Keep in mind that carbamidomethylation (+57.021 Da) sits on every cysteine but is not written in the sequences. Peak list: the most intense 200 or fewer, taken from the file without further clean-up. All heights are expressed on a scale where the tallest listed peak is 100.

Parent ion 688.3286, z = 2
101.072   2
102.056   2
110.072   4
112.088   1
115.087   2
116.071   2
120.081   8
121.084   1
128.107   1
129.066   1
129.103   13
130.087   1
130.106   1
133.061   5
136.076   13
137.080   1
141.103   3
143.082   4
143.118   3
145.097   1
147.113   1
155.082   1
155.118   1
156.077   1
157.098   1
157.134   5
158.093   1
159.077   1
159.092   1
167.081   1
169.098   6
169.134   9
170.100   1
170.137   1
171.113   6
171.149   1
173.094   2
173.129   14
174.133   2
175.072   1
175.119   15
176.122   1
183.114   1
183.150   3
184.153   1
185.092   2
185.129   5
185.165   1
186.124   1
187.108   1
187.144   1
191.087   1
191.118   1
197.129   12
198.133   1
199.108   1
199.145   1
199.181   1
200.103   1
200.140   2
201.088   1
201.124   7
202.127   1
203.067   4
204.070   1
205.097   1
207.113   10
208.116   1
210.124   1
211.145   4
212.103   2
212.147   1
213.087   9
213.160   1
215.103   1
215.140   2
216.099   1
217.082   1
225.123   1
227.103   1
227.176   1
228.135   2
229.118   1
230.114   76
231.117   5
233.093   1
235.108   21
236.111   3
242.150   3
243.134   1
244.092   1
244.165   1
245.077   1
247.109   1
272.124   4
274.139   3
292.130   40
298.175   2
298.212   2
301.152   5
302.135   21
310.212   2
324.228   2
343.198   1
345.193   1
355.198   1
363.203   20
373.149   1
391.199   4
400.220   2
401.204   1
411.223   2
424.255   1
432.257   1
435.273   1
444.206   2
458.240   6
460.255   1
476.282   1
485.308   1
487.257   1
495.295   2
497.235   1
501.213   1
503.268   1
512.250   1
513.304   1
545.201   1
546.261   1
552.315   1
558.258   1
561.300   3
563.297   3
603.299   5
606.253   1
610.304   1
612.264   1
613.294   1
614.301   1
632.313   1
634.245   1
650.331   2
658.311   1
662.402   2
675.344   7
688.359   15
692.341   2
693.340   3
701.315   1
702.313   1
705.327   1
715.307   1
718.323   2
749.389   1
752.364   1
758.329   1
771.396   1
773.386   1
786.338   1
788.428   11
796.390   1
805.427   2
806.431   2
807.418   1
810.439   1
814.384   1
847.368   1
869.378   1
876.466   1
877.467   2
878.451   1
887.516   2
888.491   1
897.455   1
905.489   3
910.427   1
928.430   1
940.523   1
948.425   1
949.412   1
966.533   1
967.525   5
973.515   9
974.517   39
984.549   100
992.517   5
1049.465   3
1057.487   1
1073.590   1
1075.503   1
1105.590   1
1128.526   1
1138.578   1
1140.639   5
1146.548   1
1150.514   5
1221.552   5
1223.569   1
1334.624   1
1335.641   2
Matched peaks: 133.061 y1+ +N, 230.114 y2+ +P, 301.152 y3+ +A, 171.113 b2+ +GL, 242.150 b3+ +A, 343.198 b4+ +T, 400.220 b5+ +G, 513.304 b6+ +L, 928.430 b11+, 1075.503 b12+ +F, 1146.548 b13+ +A, 212.103 y2-H2O+, 213.087 y2-NH3+, 495.295 b6-H2O+, 552.315 b7-H2O+, 796.390 b9-H2O+, 910.427 b11-H2O+, 1128.526 b13-H2O+, 143.118 a2+, 485.308 a6+, 102.056 immonium E, 120.081 immonium F, 121.084 immonium F 13C, 231.117 y2+ 13C
Best match: GLATGLGDEGGFAPN [0.99]
PTMs: none
Elemental formula: C59H90N16O22
Calculated mass: 1374.6416 Da
Intensity explained: 18%
From protein: Enolase (eno2, A0ABY3Z4Z2)
Measured neutral mass: 1374.643 Da
Termini: one end was not made by the enzyme
Residues whose order the peaks leave open: G1-L2, G7-G11

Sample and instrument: Sampled organism(s): Streptomyces rimosus subsp. rimosus. Conditions of this sample: material: cells. Peptides were produced with trypsin as the protease. Tandem mass spectra were obtained on Q Exactive HF. These are deconvoluted peaks, so an ion of higher charge, the precursor included, can appear at its 1+ m/z.